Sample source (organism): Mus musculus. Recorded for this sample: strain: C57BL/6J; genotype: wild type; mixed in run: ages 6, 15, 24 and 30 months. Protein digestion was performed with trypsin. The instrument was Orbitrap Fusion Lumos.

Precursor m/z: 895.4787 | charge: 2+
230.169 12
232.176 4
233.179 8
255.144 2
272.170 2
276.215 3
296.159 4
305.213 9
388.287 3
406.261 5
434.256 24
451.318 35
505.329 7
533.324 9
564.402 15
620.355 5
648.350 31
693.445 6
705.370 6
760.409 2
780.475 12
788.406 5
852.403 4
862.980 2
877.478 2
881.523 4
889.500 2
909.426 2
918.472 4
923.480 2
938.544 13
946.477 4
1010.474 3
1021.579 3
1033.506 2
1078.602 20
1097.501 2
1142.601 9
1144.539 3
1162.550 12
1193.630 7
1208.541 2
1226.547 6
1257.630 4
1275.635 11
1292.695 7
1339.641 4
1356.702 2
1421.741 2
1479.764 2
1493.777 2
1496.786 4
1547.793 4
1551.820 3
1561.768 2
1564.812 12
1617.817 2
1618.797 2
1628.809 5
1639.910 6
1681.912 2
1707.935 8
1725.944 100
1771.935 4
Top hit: [+304.2071]-EVDGM[+15.9949]GTSEIK[+304.2071]
Conf.: 99%
Molecular formula: C63[13C]14H130N14[15N]4O27S | Theoretical neutral mass: 1788.9425 Da | Precursor error: +0.2 ppm | Share of listed intensity explained: 58% | Bond coverage: 10 of 10 | Protein's organism: Mus musculus | Residues the ladder does not order: none
Annotation:
m/z 451.318: y1+
m/z 564.402: y2+
m/z 693.445: y3+
m/z 780.475: y4+
m/z 881.523: y5+
m/z 938.544: y6+
m/z 1142.601: y8+
m/z 1257.630: y9+
m/z 1356.702: y10+
m/z 434.256: b1+
m/z 533.324: b2+
m/z 648.350: b3+
m/z 705.370: b4+
m/z 852.403: b5+
m/z 909.426: b6+
m/z 1010.474: b7+
m/z 1097.501: b8+
m/z 1226.547: b9+
m/z 1339.641: b10+
m/z 1021.579: y7-CH4SO+
m/z 1078.602: y8-CH4SO+
m/z 1193.630: y9-CH4SO+
m/z 1292.695: y10-CH4SO+
m/z 788.406: b5-CH4SO+
m/z 946.477: b7-CH4SO+
m/z 1033.506: b8-CH4SO+
m/z 1162.550: b9-CH4SO+
m/z 1208.541: b9-H2O+
m/z 1275.635: b10-CH4SO+
m/z 406.261: a1+
m/z 505.329: a2+
m/z 620.355: a3+
m/z 305.213: tag ion